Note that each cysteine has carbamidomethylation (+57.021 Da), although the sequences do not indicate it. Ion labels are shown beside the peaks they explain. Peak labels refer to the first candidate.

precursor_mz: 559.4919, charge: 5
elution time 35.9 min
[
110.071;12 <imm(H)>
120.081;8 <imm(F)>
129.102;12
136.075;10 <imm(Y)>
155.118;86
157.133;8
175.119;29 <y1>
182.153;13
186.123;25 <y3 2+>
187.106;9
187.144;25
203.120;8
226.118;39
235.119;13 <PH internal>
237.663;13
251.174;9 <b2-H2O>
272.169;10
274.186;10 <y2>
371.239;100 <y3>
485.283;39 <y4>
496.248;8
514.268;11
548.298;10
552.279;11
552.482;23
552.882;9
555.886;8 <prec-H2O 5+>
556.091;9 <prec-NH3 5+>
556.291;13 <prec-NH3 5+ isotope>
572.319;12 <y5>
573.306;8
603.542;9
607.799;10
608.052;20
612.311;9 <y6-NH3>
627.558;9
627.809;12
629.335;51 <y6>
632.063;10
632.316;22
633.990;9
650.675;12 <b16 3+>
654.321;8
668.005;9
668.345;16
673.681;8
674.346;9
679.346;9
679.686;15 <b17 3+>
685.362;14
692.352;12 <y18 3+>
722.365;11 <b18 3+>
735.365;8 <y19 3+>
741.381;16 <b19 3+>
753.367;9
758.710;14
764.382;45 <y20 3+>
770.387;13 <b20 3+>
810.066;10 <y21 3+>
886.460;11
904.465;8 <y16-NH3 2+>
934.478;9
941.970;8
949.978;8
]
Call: [+42.0106]-LLPHSEYSRPNRVPFNSQGSNPVR, strong
PTMs: acetylation on the N-terminus
Formula: C122H189N39O37
Calculated mass: 2792.4107 Da
Mass error: +4.5 ppm
From protein: WD repeat-containing protein 20 (WDR20, Q8TBZ3)
Species: Homo sapiens
Residues the ladder does not order: L1-P3, Y7-N16

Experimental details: The biological source of the sample is Homo sapiens. Proteins were proteolysed with trypsin. Fragmentation: HCD.